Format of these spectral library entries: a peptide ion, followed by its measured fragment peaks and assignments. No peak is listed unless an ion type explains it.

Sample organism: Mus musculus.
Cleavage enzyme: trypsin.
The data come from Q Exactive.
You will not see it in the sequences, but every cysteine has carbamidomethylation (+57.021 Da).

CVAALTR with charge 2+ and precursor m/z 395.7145
112.087	2	R-17 immonium
133.043	20	a1
158.092	3	y1-17
175.119	17	y1
185.128	2	AL internal
215.139	2	LT internal
232.111	98	a2
256.165	2	AAL internal
259.139	9	y2-17
260.106	13	b2
276.166	5	y2
286.176	1	ALT internal
331.142	5	b3
357.211	2	AALT internal
372.223	3	y3-17
386.709	4	prec-18^2
389.250	8	y3
460.288	20	y4
513.313	1	y5-18
514.299	2	y5-17
531.324	100	y5
630.392	10	y6
Assignment confidence: very high, 99%

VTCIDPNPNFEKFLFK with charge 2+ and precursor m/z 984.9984
120.081	12	F immonium
129.102	24	y1-18
130.086	9	y1-17
133.043	57	C(cam) immonium
147.112	28	y1
173.128	20	a2
183.113	11	b2-18
201.123	22	b2
294.181	29	y2
343.143	92	b3-18
361.153	43	b3
389.148	74	CID internal
488.210	12	PNFE internal
490.195	29	TCID internal
554.331	13	y4
571.249	10	b5-18
585.322	13	y9^2
589.261	19	b5
616.307	10	PNFEK internal
690.868	24	y11^2
811.470	8	y6
1169.634	51	y9
1380.727	100	y11
1495.750	29	y12
1608.827	9	y13
Assignment confidence: very high, 99%

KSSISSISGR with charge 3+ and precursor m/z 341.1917
112.087	4	R-17 immonium
158.092	15	y1-17
160.090	2	y3^2
173.128	14	SI-28 internal
175.119	27	y1
198.123	3	b2-18
201.124	5	SI internal
215.114	6	y2-17
216.134	4	b2
232.140	14	y2
240.134	2	ISG-18 internal
258.145	2	ISG internal
270.144	4	SSI-18 internal
285.156	4	b3-18
288.155	3	SSI internal
302.146	7	y3-17
303.167	5	b3
319.172	100	y3
388.256	5	a4
398.238	3	b4-18
416.250	10	b4
432.256	18	y4
485.272	6	b5-18
501.278	2	y5-18
503.283	2	b5
519.288	15	y5
562.320	2	a6
572.304	8	b6-18
590.312	8	b6
606.314	3	y6
Assignment confidence: very high, 99%

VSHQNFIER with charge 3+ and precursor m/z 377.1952
101.071	8	Q immonium
102.055	13	E immonium
110.072	39	H immonium
112.087	10	R-17 immonium
120.081	100	F immonium
158.093	10	y1-17
159.113	3	a2
169.097	3	b2-18
175.119	76	y1
197.103	14	SH-28 internal
225.098	48	SH internal
266.125	5	HQ internal
286.152	10	y2-18
287.134	4	y2-17
304.161	57	y2
324.167	6	b3
353.158	9	SHQ internal
417.246	44	y3
452.224	7	b4
467.198	4	SHQN internal
472.241	9	y7^2
507.242	6	y8-17^2
515.759	9	y8^2
549.240	4	b5-17
564.312	10	y4
566.268	10	b5
678.357	10	y5
789.391	13	y6-17
806.414	29	y6
Assignment confidence: very high, 99%

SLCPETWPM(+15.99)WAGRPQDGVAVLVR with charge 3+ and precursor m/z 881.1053
133.043	100	C(cam) immonium
159.092	2	W immonium
173.128	30	a2
175.118	14	y1
201.123	21	b2
310.140	8	PET-18 internal
328.149	12	PET internal
333.158	3	a3
361.153	19	b3
387.132	8	CPE internal
488.178	5	CPET internal
633.868	7	y12^2
669.384	7	y13^2
713.466	19	y7
761.055	7	y20^3
762.423	6	y14^2
814.396	8	y21^3
852.469	39	y16-64^2
884.469	52	y16^2
945.514	12	y17-64^2
977.512	15	y17^2
1028.045	10	y18^2
1028.538	14	y18^2 13C
1053.594	5	y10
1092.553	6	y19^2
1109.080	64	y20-64^2
1141.086	56	y20^2
Assignment confidence: very high, 98%